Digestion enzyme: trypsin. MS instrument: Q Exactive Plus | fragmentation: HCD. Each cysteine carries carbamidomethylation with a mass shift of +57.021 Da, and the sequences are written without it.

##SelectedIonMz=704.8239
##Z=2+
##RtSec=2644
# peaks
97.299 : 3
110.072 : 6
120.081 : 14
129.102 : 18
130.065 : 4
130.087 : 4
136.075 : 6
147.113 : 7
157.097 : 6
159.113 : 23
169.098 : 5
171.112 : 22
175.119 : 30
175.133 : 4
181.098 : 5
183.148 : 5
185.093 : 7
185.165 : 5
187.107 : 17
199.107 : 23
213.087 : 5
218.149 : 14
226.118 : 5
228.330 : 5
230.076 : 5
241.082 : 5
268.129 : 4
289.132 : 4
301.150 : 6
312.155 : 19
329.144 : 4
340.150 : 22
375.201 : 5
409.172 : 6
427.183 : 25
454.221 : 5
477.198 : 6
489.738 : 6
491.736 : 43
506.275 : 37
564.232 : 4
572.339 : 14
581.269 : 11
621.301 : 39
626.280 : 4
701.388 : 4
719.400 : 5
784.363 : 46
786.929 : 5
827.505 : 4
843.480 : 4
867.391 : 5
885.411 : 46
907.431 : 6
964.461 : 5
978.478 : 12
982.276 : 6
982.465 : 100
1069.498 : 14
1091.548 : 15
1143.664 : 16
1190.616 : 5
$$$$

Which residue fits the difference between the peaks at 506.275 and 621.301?
The gap comes to 115.026. The residue that fits is aspartate (D), residue mass 115.027.

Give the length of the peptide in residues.
Length: 12 residues.

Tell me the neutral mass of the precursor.
1407.633 Da, from (m/z − 1.00728) × 2.

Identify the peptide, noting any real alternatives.
[-17.0265]-QEVSPTYDSLMR (0.99)

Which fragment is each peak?
136.075 [immonium Y]; 157.097 [internal-SP-CO]; 159.113 [internal-VS-CO]; 169.098 [internal-VS-H2O]; 171.112 [internal-PT-CO]; 175.119 [y1+]; 181.098 [internal-PT-H2O]; 185.093 [internal-SP]; 187.107 [internal-VS]; 199.107 [internal-PT]; 213.087 [a2+]; 241.082 [b2+]; 289.132 [y2-NH3+]; 312.155 [a3+]; 340.150 [b3+]; 409.172 [b4-H2O+]; 427.183 [b4+]; 477.198 [internal-PTYD]; 491.736 [y8++]; 506.275 [y4+]; 564.232 [internal-PTYDS]; 621.301 [y5+]; 784.363 [y6+]; 885.411 [y7+]; 964.461 [y8-H2O+]; 982.465 [y8+]; 1069.498 [y9+]

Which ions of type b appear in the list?
b2, b3 and b4.

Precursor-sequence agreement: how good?
Referenced to the computed m/z of 704.8243, the error is -0.6 ppm.

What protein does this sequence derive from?
D-3-phosphoglycerate dehydrogenase (CCNA_03322, A0A0H3CCT7), residues 404 to 415.